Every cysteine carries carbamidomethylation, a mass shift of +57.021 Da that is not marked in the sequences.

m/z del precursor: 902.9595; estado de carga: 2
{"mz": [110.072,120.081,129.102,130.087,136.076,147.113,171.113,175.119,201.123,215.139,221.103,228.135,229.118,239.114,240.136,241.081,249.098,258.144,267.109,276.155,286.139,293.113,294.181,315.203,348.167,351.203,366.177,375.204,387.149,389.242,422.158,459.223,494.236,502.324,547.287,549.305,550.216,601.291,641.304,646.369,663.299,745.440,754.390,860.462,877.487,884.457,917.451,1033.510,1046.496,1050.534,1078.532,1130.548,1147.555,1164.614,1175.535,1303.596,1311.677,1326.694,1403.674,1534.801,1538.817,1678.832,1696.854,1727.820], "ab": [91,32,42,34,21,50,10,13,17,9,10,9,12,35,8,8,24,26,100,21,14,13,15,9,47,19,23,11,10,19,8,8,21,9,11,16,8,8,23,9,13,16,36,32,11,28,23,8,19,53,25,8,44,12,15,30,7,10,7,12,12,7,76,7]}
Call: HEVQFLYEEQIIEK - 99%
Modified residues: none | Chemical formula: C83H125N19O26 | Calculated mass: 1803.9043 Da | Precursor error: +0.1 ppm | Matched intensity: 62% | Backbone bonds with an ion: 12 of 13 | Measured neutral mass: 1803.904 Da
Annotated peaks: 147.11 -> y1, 276.16 -> y2, 389.24 -> y3, 502.32 -> y4, 1164.61 -> y9, 1311.68 -> y10, 1538.82 -> y12, 267.11 -> b2, 366.18 -> b3, 494.24 -> b4, 641.30 -> b5, 754.39 -> b6, 917.45 -> b7, 1046.50 -> b8, 1175.54 -> b9, 1303.60 -> b10, 129.10 -> y1-H2O, 130.09 -> y1-NH3, 258.14 -> y2-H2O, 249.10 -> b2-H2O, 348.17 -> b3-H2O, 239.11 -> a2, 201.12 -> int(EV-CO), 228.14 -> int(VQ), 229.12 -> int(EV), 293.11 -> int(YE), 375.20 -> int(VQF), 387.15 -> int(EEQ), 422.16 -> int(YEE), 550.22 -> int(YEEQ), 110.07 -> imm(H), 120.08 -> imm(F), 136.08 -> imm(Y)

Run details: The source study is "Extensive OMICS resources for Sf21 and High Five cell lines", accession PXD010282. Species listed for the study: Spodoptera frugiperda and Trichoplusia ni. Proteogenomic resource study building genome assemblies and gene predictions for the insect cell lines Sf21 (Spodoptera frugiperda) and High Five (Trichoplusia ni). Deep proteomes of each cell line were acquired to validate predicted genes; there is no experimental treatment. Recorded for this sample: strain: Sf21; material: cells; extract: tryptic peptides, high pH reversed-phase prefractionated; method: MaxQuant Andromeda peak list, HCD FTMS. Cleavage enzyme: trypsin. Fragments with a clear isotope pattern were recalculated as singly charged ions.